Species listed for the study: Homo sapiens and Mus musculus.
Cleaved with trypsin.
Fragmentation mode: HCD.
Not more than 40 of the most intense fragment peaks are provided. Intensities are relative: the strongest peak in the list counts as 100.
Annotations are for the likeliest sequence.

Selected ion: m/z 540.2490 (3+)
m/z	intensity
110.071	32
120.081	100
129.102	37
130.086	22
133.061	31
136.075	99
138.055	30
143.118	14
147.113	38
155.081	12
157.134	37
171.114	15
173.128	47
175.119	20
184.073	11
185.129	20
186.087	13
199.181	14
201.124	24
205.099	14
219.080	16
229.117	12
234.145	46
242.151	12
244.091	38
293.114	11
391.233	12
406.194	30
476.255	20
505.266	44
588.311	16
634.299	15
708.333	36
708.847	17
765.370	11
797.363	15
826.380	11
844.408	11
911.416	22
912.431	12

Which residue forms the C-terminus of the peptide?
Lysine (K)

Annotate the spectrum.
  147.113 y1
  234.145 y2
  406.194 y4
  505.266 y5
  634.299 y6
  797.363 y7
  911.416 y8
  244.091 b2
  708.333 b6
  129.102 y1-H2O
  130.086 y1-NH3
  201.124 int. EV-CO
  205.099 int. FG
  229.117 int. EV
  293.114 int. YE
  120.081 imm. F
  136.075 imm. Y

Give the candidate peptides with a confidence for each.
#1 DQFGFINYEVGDSK (prob. 99%)

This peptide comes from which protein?
Cold shock domain-containing protein E1 (CSDE1, O75534, Homo sapiens), residues 683 to 696 (other genes whose proteins hold it: 1).

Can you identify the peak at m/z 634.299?
m/z 634.299 is y6: the last 6 residues (EVGDSK), charge 1+.